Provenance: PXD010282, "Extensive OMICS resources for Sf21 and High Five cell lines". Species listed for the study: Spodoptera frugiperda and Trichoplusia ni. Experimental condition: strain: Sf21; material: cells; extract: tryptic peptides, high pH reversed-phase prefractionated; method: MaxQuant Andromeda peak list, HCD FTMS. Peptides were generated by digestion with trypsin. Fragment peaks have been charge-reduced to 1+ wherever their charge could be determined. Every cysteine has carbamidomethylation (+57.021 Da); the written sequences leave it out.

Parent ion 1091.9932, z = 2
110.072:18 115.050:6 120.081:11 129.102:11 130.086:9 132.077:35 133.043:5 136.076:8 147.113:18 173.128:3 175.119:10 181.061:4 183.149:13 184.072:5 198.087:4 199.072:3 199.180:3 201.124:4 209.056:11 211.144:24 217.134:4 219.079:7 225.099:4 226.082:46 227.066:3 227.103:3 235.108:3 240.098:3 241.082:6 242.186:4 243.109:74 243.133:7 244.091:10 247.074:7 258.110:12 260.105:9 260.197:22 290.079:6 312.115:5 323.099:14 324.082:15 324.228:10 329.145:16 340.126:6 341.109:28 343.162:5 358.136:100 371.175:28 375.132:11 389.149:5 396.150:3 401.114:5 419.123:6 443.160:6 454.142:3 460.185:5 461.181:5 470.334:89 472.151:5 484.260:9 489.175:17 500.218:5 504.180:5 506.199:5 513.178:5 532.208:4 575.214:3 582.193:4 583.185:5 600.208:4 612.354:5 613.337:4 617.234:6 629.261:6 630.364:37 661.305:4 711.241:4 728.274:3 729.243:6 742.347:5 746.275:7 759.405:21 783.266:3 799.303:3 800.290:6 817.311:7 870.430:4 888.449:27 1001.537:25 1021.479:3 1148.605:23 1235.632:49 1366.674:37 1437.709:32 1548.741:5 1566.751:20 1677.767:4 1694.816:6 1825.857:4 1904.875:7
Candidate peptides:
1) NQDMQEAMSFLEECPLIK (99%)
PTMs: only the fixed ones; Calculated mass: 2181.9745 Da; Mass error: -1.2 ppm; Bond coverage: 15 of 17; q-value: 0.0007
Peaks accounted for: 120.081 is imm(F) | 129.102 is y1-H2O | 130.086 is y1-NH3 | 133.043 is imm(C(cam)) | 147.113 is y1 | 183.149 is int(PL-CO) | 211.144 is int(PL) | 219.079 is int(MS) | 225.099 is b2-H2O | 226.082 is b2-NH3 | 235.108 is int(SF) | 240.098 is int(QE-H2O) | 242.186 is y2-H2O | 243.109 is b2 | 243.133 is int(LE) | 244.091 is int(QD) | 247.074 is int(DM) | 258.110 is int(QE) | 260.105 is int(MQ) | 260.197 is y2 | 290.079 is int(EC) | 324.228 is int(PLI) | 329.145 is int(QEA) | 340.126 is b3-H2O | 341.109 is b3-NH3 | 358.136 is b3 | 371.175 is int(CPL) | 375.132 is int(QDM) | 389.149 is int(MQE) | 401.114 is int(EEC-H2O) | 419.123 is int(EEC) | 460.185 is int(MQEA) | 461.181 is a4 | 470.334 is y4 | 472.151 is b4-NH3 | 484.260 is int(CPLI) | 489.175 is b4 | 500.218 is int(ECPL) | 532.208 is int(LEEC) | 600.208 is b5-NH3 | 613.337 is y5-NH3 | 617.234 is b5 | 630.364 is y5 | 746.275 is b6 | 759.405 is y6 | 799.303 is b7-H2O | 800.290 is b7-NH3 | 817.311 is b7 | 870.430 is y7-H2O | 888.449 is y7 | 1001.537 is y8 | 1148.605 is y9 | 1235.632 is y10 | 1366.674 is y11 | 1437.709 is y12 | 1548.741 is y13-H2O | 1566.751 is y13 | 1694.816 is y14 | 1825.857 is y15